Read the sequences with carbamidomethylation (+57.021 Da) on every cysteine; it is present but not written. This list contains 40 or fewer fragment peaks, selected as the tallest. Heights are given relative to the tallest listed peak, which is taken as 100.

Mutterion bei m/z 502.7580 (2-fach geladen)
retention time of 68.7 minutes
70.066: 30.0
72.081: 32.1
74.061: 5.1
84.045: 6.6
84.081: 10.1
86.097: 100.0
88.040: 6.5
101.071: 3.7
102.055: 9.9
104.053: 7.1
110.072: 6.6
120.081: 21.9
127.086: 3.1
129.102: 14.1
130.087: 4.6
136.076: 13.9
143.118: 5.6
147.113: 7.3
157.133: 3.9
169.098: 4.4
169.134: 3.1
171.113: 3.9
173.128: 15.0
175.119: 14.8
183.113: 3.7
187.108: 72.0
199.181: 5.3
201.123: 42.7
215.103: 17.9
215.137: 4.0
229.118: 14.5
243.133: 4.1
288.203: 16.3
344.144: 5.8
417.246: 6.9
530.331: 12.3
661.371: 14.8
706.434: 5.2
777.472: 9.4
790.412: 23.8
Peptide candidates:
1. DVEMLELR [99%]
Mods: none; Monoisotopic mass: 1003.5008 Da; Error: +0.6 ppm; Matched intensity: 69%; From protein: Median body protein (GL50803_0016343, A8BER9); Residues: 688-695; Organism: Giardia intestinalis; Neutral mass: 1003.501 Da
Peak assignments:
ion	m/z
immonium V	72.081
immonium E-H2O	84.045
immonium L/I	86.097
a1	88.040
immonium E	102.055
immonium M	104.053
y1	175.119
a2	187.108
VE-CO internal	201.123
b2	215.103
VE internal	229.118
LE internal	243.133
y2	288.203
b3	344.144
y3	417.246
y4	530.331
y5	661.371
y6	790.412

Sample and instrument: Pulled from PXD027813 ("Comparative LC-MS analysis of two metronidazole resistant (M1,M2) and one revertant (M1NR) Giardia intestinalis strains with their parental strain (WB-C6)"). The sample originates from Giardia lamblia ATCC 50803. Sample details: material: trophozoite cells; medium: TYI-S-33; strain: WB-C6; genotype: parental, metronidazole sensitive. The peptides come from proteins digested with trypsin. Setup: Q Exactive Plus, HCD.